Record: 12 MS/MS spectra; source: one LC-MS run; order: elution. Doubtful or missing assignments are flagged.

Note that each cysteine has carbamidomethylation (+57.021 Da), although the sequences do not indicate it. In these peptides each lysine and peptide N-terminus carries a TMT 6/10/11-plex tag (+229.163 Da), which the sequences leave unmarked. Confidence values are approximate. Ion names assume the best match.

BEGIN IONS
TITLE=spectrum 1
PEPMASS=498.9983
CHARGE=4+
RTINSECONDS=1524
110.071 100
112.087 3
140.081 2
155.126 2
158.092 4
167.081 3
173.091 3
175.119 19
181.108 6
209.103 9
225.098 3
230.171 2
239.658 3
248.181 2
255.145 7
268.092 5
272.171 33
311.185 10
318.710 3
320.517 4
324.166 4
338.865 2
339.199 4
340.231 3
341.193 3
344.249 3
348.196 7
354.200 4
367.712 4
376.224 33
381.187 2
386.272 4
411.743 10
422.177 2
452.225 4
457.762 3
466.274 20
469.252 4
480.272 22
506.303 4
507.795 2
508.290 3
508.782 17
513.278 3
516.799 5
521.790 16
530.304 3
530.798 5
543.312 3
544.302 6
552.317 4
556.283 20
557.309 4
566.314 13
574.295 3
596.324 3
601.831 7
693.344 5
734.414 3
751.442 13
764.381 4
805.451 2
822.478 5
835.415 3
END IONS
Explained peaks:
y1 +R: 175.119
y2 +P: 272.171
b1 +R: 386.272
b3^2 +HL: 318.710
b4 +D: 751.442
b4^2: 376.224
b5 +A: 822.478
b5^2: 411.743
b6^2 +H: 480.272
b6^3: 320.517
b7^2 +T: 530.798
b7^3: 354.200
b8^2 +A: 566.314
b9^2 +A: 601.831
y1-NH3: 158.092
y2-NH3: 255.145
y3-H3PO4: 341.193
y4-H3PO4: 469.252
y5-H3PO4: 556.283
y6-H3PO4: 693.344
y7-H3PO4: 764.381
y8-H3PO4: 835.415
b2-NH3: 506.303
b4-NH3: 734.414
b4-NH3^2: 367.712
b5-NH3: 805.451
b7-H2O^2: 521.790
b8-H2O^2: 557.309
int. TA: 173.091
int. AH-CO: 181.108
int. AH: 209.103
int. HS: 225.098
int. AHTA: 381.187
H immonium: 110.071
R-NH3 immonium: 112.087
cleaved tag: 230.171
Candidate: RHLDAHTAAHSQS(ph)PR
Confidence in the match: 0.95
Matched intensity: 75%
Protein match: Isoform 8 of SUN domain-containing protein 1 (SUN1, O94901-9)
Precursor neutral mass: 1991.964 Da
Stretches of unproven order: H2-L3, H10-S13

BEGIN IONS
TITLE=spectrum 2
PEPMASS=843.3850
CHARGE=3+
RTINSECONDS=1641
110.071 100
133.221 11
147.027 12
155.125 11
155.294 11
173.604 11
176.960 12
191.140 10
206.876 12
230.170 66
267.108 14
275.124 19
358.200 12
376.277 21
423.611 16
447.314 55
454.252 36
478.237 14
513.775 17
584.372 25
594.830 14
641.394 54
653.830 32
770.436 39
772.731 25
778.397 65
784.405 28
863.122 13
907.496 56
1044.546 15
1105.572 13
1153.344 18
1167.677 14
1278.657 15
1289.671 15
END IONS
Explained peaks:
y1 +K: 376.277
y2 +A: 447.314
y3 +H: 584.372
y4 +G: 641.394
y5 +E: 770.436
y6 +H: 907.496
y6^2: 454.252
y7 +H: 1044.546
y7-H2O^2: 513.775
int. HE: 267.108
int. HH: 275.124
H immonium: 110.071
cleaved tag: 230.170
Candidate: SSS(ph)RPCS(ph)PVHHHEGHAK
Confidence in the match: 0.20
Could also be: SS(ph)SRPCS(ph)PVHHHEGHAK - 0.15; SS(ph)S(ph)RPCSPVHHHEGHAK - 0.15; S(ph)SSRPCS(ph)PVHHHEGHAK - 0.15
Precursor neutral mass: 2527.133 Da

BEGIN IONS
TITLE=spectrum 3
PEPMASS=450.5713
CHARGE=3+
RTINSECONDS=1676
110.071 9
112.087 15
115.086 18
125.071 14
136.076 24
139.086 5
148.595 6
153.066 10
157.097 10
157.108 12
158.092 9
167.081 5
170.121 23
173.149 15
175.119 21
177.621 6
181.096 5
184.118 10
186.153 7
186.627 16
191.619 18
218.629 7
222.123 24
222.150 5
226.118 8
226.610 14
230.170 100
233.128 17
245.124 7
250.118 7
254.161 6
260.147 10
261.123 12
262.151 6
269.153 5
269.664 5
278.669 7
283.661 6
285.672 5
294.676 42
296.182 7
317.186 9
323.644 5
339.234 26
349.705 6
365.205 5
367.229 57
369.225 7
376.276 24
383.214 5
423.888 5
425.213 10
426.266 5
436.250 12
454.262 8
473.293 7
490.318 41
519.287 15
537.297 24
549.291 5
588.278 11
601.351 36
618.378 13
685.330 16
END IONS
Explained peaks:
y1 +K: 376.276
y2 +N: 490.318
y3 +Q: 618.378
b1 +H: 367.229
b1^2: 184.118
b2 +S: 454.262
y2-NH3: 473.293
y3-NH3: 601.351
y4-NH3^2: 349.705
b2-H2O: 436.250
b2-H2O^2: 218.629
b3-H3PO4: 537.297
b3-H3PO4^2: 269.153
a1: 339.234
a2: 426.266
H immonium: 110.071
cleaved tag: 230.170
Candidate: HST(ph)PQNK
Confidence in the match: 0.90
Could also be: HS(ph)TPQNK - 0.10
Matched intensity: 43%
Protein match: Deoxynucleotidyltransferase terminal-interacting protein 2 (DNTTIP2, Q5QJE6)
Precursor neutral mass: 1348.692 Da
Stretches of unproven order: T3-P4

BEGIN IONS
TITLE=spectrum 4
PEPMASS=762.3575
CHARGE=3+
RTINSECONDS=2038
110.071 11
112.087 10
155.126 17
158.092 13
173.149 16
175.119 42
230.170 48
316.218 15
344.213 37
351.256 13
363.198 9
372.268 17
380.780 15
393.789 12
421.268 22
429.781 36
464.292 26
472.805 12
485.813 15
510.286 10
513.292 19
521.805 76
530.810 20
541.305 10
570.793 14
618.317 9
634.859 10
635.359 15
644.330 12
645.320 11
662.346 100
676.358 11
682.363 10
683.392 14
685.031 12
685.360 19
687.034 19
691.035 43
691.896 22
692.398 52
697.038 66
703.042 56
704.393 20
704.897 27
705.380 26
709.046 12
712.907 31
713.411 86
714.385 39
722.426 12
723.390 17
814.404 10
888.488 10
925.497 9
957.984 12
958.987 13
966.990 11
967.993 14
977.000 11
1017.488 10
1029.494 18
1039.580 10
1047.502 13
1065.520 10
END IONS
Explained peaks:
y1 +R: 175.119
y3 +ST: 363.198
y6 +PTT: 662.346
b2^2 +KR: 372.268
b3^2 +D: 429.781
b5^2 +S(ph)D: 570.793
y1-NH3: 158.092
y6-H2O: 644.330
y6-NH3: 645.320
y11-H3PO4: 1047.502
b3-NH3^2: 421.268
b4-H3PO4^2: 464.292
b5-H3PO4^2: 521.805
R-NH3 immonium: 112.087
cleaved tag: 230.170
Candidate: KRDS(ph)DAGSST(ph)PTTSTR
Confidence in the match: 0.60
Could also be: KRDS(ph)DAGSS(ph)TPTTSTR - 0.15; KRDS(ph)DAGS(ph)STPTTSTR - 0.15
Protein match: SWI/SNF-related matrix-associated actin-dependent regulator of chromatin subfamily A member 4 (SMARCA4, P51532)
Precursor neutral mass: 2284.051 Da

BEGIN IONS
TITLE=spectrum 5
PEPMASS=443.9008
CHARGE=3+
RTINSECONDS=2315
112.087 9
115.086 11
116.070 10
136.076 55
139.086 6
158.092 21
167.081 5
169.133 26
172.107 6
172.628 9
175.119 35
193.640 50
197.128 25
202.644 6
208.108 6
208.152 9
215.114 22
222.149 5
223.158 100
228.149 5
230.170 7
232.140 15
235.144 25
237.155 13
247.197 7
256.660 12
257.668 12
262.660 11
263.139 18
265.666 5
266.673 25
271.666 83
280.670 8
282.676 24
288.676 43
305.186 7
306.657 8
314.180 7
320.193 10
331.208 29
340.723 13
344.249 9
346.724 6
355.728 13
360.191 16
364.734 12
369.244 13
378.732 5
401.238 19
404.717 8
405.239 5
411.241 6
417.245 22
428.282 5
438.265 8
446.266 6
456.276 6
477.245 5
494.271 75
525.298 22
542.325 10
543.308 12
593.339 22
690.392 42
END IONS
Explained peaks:
y1 +R: 175.119
y2 +G: 232.140
y3 +V: 331.208
y4 +Y: 494.271
y5 +V: 593.339
y6 +P: 690.392
b1^2 +R: 193.640
b2^2 +S: 237.155
y1-NH3: 158.092
y2-NH3: 215.114
y3-NH3: 314.180
y4-NH3: 477.245
b2-NH3: 456.276
b2-H2O^2: 228.149
b3-H3PO4: 542.325
b3-H3PO4^2: 271.666
b4-H3PO4^2: 320.193
prec-H3PO4^3: 411.241
int. PV-CO: 169.133
int. PV: 197.128
int. VY-CO: 235.144
int. VY: 263.139
int. PVY: 360.191
R-NH3 immonium: 112.087
Y immonium: 136.076
cleaved tag: 230.170
Candidate: RSS(ph)PVYVGR
Confidence in the match: 0.95
Matched intensity: 55%
Protein match: Protein-glutamine gamma-glutamyltransferase 2 (TGM2, P21980)
Precursor neutral mass: 1328.681 Da
Stretches of unproven order: none

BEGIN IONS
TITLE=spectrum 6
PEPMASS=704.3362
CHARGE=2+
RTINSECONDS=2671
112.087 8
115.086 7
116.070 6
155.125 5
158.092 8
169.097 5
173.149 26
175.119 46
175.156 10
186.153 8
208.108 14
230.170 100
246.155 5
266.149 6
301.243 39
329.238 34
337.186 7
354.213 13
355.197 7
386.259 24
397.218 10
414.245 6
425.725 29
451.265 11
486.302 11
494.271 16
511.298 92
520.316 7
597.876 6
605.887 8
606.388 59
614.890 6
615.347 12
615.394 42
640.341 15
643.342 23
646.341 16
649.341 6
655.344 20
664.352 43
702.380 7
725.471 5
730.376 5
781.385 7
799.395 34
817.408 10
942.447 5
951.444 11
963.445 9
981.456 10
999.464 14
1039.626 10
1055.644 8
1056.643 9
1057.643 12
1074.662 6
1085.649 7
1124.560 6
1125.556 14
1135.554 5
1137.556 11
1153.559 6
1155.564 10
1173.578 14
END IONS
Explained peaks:
y1 +R: 175.119
y2 +A: 246.155
y4 +PA: 414.245
y5 +P: 511.298
b1 +V: 329.238
b2 +G: 386.259
b4 +PC: 643.342
b5 +S: 730.376
y1-NH3: 158.092
y4-NH3: 397.218
y5-NH3: 494.271
y10-H3PO4: 981.456
b6-H3PO4: 799.395
a1: 301.243
a4: 615.347
a5: 702.380
prec-H3PO4^2: 655.344
int. PPA: 266.149
int. PPAA: 337.186
R-NH3 immonium: 112.087
cleaved tag: 230.170
Candidate: VGPCSS(ph)PPAAR
Confidence in the match: 0.98
Matched intensity: 49%
Protein match: Disks large homolog 5 (DLG5, Q8TDM6)
Precursor neutral mass: 1406.658 Da
Stretches of unproven order: P3-C4, P8-A9

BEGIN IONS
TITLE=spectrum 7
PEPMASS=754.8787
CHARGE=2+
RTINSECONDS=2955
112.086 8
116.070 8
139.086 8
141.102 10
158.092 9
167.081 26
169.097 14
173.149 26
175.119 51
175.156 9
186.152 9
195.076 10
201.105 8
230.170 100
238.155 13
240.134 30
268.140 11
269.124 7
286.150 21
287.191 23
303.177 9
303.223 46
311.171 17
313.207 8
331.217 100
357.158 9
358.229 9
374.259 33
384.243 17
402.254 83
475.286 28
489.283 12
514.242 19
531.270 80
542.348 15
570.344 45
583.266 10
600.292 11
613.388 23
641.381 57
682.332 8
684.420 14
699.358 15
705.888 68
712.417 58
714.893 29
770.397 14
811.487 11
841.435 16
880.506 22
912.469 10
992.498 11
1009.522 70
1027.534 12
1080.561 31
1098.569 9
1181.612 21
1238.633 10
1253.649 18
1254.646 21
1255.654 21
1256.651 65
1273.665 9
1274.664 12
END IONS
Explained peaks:
y1 +R: 175.119
y2 +Q: 303.177
y4 +PM: 531.270
b1 +T: 331.217
b2 +A: 402.254
b4 +PA: 570.344
b5 +A: 641.381
b6 +A: 712.417
b7 +V: 811.487
y1-NH3: 158.092
y2-NH3: 286.150
y4-NH3: 514.242
y5-H3PO4: 600.292
y6-H3PO4: 699.358
y7-H3PO4: 770.397
y8-H3PO4: 841.435
y9-H3PO4: 912.469
y10-H3PO4: 1009.522
y11-H3PO4: 1080.561
b2-H2O: 384.243
b8-H3PO4: 880.506
a1: 303.223
a2: 374.259
a4: 542.348
a5: 613.388
a6: 684.420
prec-H3PO4^2: 705.888
int. AP-CO: 141.102
int. AP: 169.097
int. APA: 240.134
int. APAA: 311.171
int. PMQ: 357.158
R-NH3 immonium: 112.086
cleaved tag: 230.170
Candidate: TAPAAAVS(ph)PMQR
Confidence in the match: 0.99
Matched intensity: 71%
Protein match: Cytospin-B (SPECC1, Q5M775)
Precursor neutral mass: 1507.743 Da
Stretches of unproven order: P3-A4, P9-M10

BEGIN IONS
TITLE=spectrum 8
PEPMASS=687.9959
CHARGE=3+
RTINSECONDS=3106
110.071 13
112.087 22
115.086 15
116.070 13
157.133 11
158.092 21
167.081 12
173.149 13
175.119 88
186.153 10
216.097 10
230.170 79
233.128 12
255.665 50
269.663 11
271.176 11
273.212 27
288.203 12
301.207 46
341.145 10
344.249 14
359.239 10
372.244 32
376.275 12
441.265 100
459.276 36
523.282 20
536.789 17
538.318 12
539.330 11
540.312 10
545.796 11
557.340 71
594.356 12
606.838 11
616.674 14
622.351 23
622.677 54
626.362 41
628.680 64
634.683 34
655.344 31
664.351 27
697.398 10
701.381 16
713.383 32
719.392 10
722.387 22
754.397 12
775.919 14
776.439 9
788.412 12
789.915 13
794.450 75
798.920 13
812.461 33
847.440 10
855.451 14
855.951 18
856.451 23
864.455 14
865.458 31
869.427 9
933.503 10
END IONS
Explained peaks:
y1 +R: 175.119
y2 +I: 288.203
y3 +A: 359.239
y5 +PT: 557.340
b1 +A: 301.207
b2 +A: 372.244
b3 +S: 459.276
b5 +PY: 719.392
y1-NH3: 158.092
y2-NH3: 271.176
y5-H2O: 539.330
y5-NH3: 540.312
y6-H3PO4: 626.362
y7-H3PO4: 697.398
y8-H3PO4: 794.450
b3-H2O: 441.265
b4-H2O: 538.318
b5-H2O: 701.381
b6-H3PO4: 788.412
b8-H3PO4^2: 536.789
a1: 273.212
a2: 344.249
R-NH3 immonium: 112.087
cleaved tag: 230.170
Candidate: AASPYS(ph)QRPAS(ph)PTAIR
Confidence in the match: 0.55
Could also be: AAS(ph)PYSQRPAS(ph)PTAIR - 0.40
Protein match: Plakophilin-4 (PKP4, Q99569)
Precursor neutral mass: 2060.966 Da

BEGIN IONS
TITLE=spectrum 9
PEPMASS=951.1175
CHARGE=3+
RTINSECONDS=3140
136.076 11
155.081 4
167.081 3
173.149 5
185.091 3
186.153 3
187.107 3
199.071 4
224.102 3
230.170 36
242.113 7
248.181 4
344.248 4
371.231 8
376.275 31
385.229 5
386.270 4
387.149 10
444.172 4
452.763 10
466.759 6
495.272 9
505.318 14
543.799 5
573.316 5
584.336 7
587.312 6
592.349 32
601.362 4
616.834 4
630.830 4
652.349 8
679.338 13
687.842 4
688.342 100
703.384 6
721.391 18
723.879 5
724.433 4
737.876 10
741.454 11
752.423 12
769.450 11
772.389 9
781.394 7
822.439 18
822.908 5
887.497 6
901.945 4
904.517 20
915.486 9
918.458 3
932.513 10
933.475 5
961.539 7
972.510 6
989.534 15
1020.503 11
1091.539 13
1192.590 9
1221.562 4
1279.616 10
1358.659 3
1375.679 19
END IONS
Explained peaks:
y1 +K: 376.275
y2 +E: 505.318
y3 +S: 592.349
y4 +E: 721.391
y5 +T: 822.439
b1 +R: 386.270
b4 +TGG: 601.362
b6 +PA: 769.450
b6^2: 385.229
b7 +Y: 932.513
b7^2: 466.759
b8 +G: 989.534
b8^2: 495.272
b9^2 +P: 543.799
b10^2 +S: 587.312
b11^2 +S: 630.830
b12 +D: 1375.679
b12^2: 688.342
b13^2 +V: 737.876
b14^2 +S: 781.394
y4-H2O: 703.384
y6-H2O: 933.475
y7-H3PO4: 1020.503
y8-H3PO4: 1091.539
y9-H3PO4: 1192.590
y10-H3PO4: 1279.616
b4-NH3: 584.336
b6-NH3: 752.423
b7-NH3: 915.486
b8-NH3: 972.510
b12-NH3: 1358.659
b12-H2O^2: 679.338
b14-H2O^2: 772.389
b15-H2O^2: 822.908
b17-H3PO4^2: 901.945
a6: 741.454
a7: 904.517
a8: 961.539
prec-H3PO4^3: 918.458
int. GP: 155.081
int. PS-H2O: 167.081
int. PS: 185.091
int. VS: 187.107
int. GPS-H2O: 224.102
int. GPS: 242.113
int. PSSD: 387.149
Y immonium: 136.076
cleaved tag: 230.170
Candidate: RTGGPAYGPSSDVSTAS(ph)ETESEK
Confidence in the match: 0.90
Could also be: RTGGPAYGPSSDVST(ph)ASETESEK - 0.05
Matched intensity: 87%
Protein match: RNA-binding protein FXR2 (FXR2, P51116)
Precursor neutral mass: 2850.331 Da
Stretches of unproven order: T2-G4, P5-A6, T15-E18

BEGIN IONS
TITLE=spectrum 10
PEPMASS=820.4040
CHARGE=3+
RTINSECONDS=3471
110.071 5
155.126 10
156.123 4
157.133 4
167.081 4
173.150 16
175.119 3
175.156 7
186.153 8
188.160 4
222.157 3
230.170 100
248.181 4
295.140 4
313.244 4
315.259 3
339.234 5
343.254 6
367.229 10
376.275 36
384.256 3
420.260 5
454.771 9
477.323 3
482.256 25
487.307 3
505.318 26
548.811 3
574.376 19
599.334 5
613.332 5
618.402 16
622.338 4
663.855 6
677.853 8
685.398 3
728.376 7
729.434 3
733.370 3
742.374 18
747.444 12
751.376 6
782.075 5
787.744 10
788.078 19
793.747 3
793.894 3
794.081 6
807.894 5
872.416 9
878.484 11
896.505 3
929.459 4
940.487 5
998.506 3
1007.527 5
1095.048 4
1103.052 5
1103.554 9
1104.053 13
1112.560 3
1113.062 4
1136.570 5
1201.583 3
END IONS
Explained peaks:
y1 +K: 376.275
y2 +E: 505.318
y3 +I: 618.402
y4 +E: 747.444
y5 +M: 878.484
y6 +E: 1007.527
y7 +E: 1136.570
b1 +H: 367.229
b2 +D: 482.256
b3^2 +K: 420.260
y2-H2O: 487.307
y4-H2O: 729.434
y12-H3PO4^2: 940.487
b4-H3PO4^2: 454.771
b6-H3PO4^2: 548.811
b7-H3PO4^2: 613.332
b8-H3PO4^2: 677.853
b9-H3PO4^2: 742.374
b10-H3PO4^2: 807.894
b11-H3PO4^2: 872.416
a1: 339.234
prec-H3PO4^3: 787.744
H immonium: 110.071
cleaved tag: 230.170
prec-H3PO4^3+i: 788.078
Candidate: HDKS(ph)STEEEMEIEK
Confidence in the match: 0.90
Matched intensity: 63%
Protein match: Golgin subfamily B member 1 (GOLGB1, Q14789)
Precursor neutral mass: 2458.190 Da
Stretches of unproven order: S4-E7

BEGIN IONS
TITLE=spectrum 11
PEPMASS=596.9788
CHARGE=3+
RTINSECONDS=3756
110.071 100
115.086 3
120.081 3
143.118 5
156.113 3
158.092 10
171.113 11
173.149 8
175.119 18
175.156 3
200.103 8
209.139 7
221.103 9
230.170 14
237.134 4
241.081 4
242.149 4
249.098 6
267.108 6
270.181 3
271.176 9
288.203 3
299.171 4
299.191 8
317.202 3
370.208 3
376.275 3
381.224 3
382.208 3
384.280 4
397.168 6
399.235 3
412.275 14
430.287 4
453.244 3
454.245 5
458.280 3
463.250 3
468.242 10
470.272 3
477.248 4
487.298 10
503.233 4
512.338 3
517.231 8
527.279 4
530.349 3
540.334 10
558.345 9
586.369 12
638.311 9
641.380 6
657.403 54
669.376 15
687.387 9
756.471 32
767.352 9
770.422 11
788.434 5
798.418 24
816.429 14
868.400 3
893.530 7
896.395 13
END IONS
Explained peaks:
y1 +R: 175.119
y2 +L: 288.203
y4 +AQ: 487.298
y5 +V: 586.369
y6 +A: 657.403
y7 +V: 756.471
y8 +H: 893.530
b1 +S(ph): 397.168
b3 +LQ: 638.311
b4 +E: 767.352
b5 +E: 896.395
b6^2 +H: 517.231
y1-NH3: 158.092
y2-NH3: 271.176
y3-NH3: 399.235
y4-NH3: 470.272
b2-H3PO4: 412.275
b3-H3PO4: 540.334
b4-H3PO4: 669.376
b5-H3PO4: 798.418
b6-H3PO4^2: 468.242
a5: 868.400
int. VA-CO: 143.118
int. VA: 171.113
int. AQ: 200.103
int. HV-CO: 209.139
int. HV: 237.134
int. LQ: 242.149
int. EH-H2O: 249.098
int. EH: 267.108
int. VAV: 270.181
int. VAQ: 299.171
int. AVAQ: 370.208
H immonium: 110.071
cleaved tag: 230.170
Candidate: S(ph)LQEEHVAVAQLR
Confidence in the match: 0.99
Matched intensity: 76%
Protein match: Plectin (PLEC, Q15149)
Precursor neutral mass: 1787.915 Da
Stretches of unproven order: L2-Q3, A10-Q11

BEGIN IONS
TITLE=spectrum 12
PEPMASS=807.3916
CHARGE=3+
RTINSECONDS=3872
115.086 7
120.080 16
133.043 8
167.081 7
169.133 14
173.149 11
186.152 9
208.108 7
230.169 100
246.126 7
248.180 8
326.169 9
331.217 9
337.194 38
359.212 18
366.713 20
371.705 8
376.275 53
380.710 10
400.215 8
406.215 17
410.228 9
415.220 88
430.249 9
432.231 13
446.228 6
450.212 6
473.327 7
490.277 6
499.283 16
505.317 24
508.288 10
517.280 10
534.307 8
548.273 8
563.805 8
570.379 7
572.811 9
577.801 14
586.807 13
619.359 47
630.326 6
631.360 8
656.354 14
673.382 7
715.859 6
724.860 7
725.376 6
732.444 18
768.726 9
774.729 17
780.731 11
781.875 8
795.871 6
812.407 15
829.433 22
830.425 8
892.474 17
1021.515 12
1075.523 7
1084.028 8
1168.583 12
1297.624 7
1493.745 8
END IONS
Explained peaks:
y1 +K: 376.275
y2 +E: 505.317
y3 +N: 619.359
y4 +I: 732.444
y5 +C: 892.474
y6 +E: 1021.515
y7 +F: 1168.583
y8 +E: 1297.624
y10 +PV: 1493.745
b1 +E: 359.212
b2 +A: 430.249
b3 +S: 517.280
b4 +R: 673.382
b4^2: 337.194
b5^2 +S: 380.710
b4-NH3: 656.354
b5-H2O^2: 371.705
b6-H3PO4: 829.433
b6-H3PO4^2: 415.220
b9-H3PO4^2: 577.801
b11-H3PO4^2: 715.859
b12-H3PO4^2: 795.871
a1: 331.217
prec-H3PO4^3: 774.729
int. PVE: 326.169
F immonium: 120.080
C(cam) immonium: 133.043
cleaved tag: 230.169
Candidate: EASRSS(ph)PVEFECINEK
Confidence in the match: 0.85
Could also be: EASRS(ph)SPVEFECINEK - 0.15
Matched intensity: 64%
Protein match: Copine-3 (CPNE3, O75131)
Precursor neutral mass: 2419.153 Da
Stretches of unproven order: P7-V8

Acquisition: organism=Homo sapiens. Recorded for this sample: strain: HuCCT1; material: biliary tract cancer cells; extract: IMAC phosphopeptide enrichment. Digest: trypsin. The instrument was Q Exactive.